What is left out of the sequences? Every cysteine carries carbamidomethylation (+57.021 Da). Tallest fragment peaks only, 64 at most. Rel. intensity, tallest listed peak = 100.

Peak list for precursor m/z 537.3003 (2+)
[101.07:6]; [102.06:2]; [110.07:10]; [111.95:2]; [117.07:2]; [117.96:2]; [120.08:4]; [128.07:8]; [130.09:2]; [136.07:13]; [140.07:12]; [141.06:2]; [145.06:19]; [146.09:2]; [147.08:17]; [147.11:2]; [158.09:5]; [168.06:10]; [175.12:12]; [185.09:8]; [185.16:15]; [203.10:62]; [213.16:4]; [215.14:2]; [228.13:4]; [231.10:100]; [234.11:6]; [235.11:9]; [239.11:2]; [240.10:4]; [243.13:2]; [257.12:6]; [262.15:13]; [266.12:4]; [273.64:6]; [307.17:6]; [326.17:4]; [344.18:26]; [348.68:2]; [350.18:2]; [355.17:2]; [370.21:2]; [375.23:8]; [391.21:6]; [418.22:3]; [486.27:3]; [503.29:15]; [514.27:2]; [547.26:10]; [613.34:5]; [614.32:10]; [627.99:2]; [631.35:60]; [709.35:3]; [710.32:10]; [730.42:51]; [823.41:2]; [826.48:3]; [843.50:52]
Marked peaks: 175.12 -> y1, 262.15 -> y2, 375.23 -> y3, 503.29 -> y4, 631.35 -> y5, 730.42 -> y6, 843.50 -> y7, 231.10 -> b2, 344.18 -> b3, 158.09 -> y1-NH3, 486.27 -> y4-NH3, 613.34 -> y5-H2O, 614.32 -> y5-NH3, 307.17 -> y5-H2O++, 826.48 -> y7-NH3, 326.17 -> b3-H2O, 203.10 -> a2, 185.16 -> internal LV-CO, 213.16 -> internal LV, 228.13 -> internal VQ, 243.13 -> internal EL, 257.12 -> internal QQ, 101.07 -> immonium Q, 102.06 -> immonium E
Best hit: TELVQQLSR (almost certain)
Molecular formula: C45H80N14O16 | Error: -1.5 ppm | Explained intensity: 71%

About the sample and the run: Protein cleavage by trypsin. Tandem mass spectra were obtained on Q Exactive. The software merged each recognised isotope cluster into one peak at charge 1.